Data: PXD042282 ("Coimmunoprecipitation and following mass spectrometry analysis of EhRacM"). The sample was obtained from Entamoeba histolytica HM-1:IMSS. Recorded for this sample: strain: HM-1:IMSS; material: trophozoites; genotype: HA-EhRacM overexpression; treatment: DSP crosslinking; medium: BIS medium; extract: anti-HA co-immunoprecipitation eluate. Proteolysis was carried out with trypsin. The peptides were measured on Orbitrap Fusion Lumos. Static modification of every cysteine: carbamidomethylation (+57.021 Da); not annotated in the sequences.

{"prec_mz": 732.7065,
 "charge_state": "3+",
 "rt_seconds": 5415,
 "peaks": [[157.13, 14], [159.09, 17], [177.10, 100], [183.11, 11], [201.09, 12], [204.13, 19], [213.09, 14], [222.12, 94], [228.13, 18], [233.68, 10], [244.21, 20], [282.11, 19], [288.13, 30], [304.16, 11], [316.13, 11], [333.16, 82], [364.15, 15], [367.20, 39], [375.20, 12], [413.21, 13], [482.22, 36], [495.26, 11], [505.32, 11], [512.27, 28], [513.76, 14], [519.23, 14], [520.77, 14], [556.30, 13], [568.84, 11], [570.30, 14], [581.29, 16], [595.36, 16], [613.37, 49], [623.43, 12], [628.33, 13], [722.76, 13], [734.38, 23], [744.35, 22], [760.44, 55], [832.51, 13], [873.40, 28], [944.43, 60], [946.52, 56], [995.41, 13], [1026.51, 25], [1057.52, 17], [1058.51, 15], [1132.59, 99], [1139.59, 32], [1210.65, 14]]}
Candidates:
#1 DPSLVKDVDGLIAEYVDYGK [0.99]
Mods: none | Precursor error: -1.0 ppm | Explained intensity: 31% | Protein: Enolase 1 (ENO, P51555) | Observed mass: 2195.098 Da | Residues the ladder does not order: D1-P2, S3-L4, K6-G10, G19-K20
Matched peaks: 944.43 -> y8; 367.20 -> y3; 482.22 -> y4; 1139.59 -> b11; 512.27 -> b5; 873.40 -> y7; 1026.51 -> b10; 744.35 -> y6; 282.11 -> b3-H2O; 204.13 -> y2; 1057.52 -> y9; 581.29 -> y5; 364.15 -> internal AEY; 513.76 -> b10 2+; 570.30 -> b11 2+; 213.09 -> b2; 413.21 -> b4